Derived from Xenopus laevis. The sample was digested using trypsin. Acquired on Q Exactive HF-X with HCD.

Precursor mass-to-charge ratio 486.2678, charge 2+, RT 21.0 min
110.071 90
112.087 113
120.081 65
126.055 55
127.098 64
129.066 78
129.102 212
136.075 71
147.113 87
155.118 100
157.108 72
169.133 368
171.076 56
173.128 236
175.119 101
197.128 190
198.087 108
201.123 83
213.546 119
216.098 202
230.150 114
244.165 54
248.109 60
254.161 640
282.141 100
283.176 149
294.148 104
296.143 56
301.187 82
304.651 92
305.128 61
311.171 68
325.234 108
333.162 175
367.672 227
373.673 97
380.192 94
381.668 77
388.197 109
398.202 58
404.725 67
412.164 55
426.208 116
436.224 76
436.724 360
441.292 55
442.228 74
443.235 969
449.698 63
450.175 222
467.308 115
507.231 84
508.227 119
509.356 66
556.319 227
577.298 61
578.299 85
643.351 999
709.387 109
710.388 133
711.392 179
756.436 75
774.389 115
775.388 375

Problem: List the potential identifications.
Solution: AGSISIPNGR
Reliability: 0.99

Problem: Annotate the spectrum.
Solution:
m/z 112.087: imm R-NH3
m/z 129.066: b2
m/z 157.108: y1-H2O
m/z 175.119: y1
m/z 198.087: b3-H2O
m/z 216.098: b3
m/z 311.171: b4-H2O
m/z 398.202: b5-H2O
m/z 426.208: y4-NH3
m/z 443.235: y4
m/z 556.319: y5
m/z 643.351: y6
m/z 756.436: y7